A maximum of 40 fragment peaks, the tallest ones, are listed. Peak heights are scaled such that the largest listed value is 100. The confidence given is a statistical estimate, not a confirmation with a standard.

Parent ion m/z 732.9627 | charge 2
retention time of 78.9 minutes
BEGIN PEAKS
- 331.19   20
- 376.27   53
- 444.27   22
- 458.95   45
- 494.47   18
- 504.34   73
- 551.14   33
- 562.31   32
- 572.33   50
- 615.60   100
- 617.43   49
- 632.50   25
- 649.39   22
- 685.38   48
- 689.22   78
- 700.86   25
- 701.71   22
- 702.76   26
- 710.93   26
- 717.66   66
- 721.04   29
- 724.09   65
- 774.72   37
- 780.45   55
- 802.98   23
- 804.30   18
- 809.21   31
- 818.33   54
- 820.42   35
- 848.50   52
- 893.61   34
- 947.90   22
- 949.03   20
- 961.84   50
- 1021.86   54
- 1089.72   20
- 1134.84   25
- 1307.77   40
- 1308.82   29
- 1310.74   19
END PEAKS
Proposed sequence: [TMT6plex]-TIQLYLGAK[TMT6plex]
Confidence: 99%
Molecular formula: C63[13C]8H119N13[15N]2O17
Calculated mass: 1463.9117 Da
Intensity explained: 37%
Bond coverage: 7 of 8
Source protein: BPI fold-containing family B member 1 (BPIFB1, Q8TDL5)
Position in protein: 243-251
Protein's organism: Homo sapiens
Measured neutral mass: 1463.911 Da
Fragment annotation: 376.27 -> y1, 504.34 -> y3, 617.43 -> y4, 780.45 -> y5, 893.61 -> y6, 1134.84 -> y8, 331.19 -> b1, 444.27 -> b2, 572.33 -> b3, 685.38 -> b4, 848.50 -> b5, 1089.72 -> b8, 724.09 -> prec-H2O²⁺

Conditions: Taxon: Homo sapiens. Exploratory study of the host proteome in bronchoalveolar lavage fluid supernatant from tuberculosis patients, comparing active pretreatment TB cases with clinically cured patients at the end of standard 6-month therapy (one of whom later relapsed). All ten patient samples were multiplexed in a single TMT 10-plex set and fractionated into 10 fractions before LC-MS. The sample: material: bronchoalveolar lavage fluid supernatant; mixed groups: active TB pretreatment and end of treatment in one TMT set; extract: albumin and IgG depleted, C18 StageTip fractionated peptides; fraction: fraction 9. Proteins were proteolysed with trypsin. Run on Orbitrap Fusion Lumos, fragmented with CID. Fragments were measured at unit resolution, so match them within 0.5 m/z.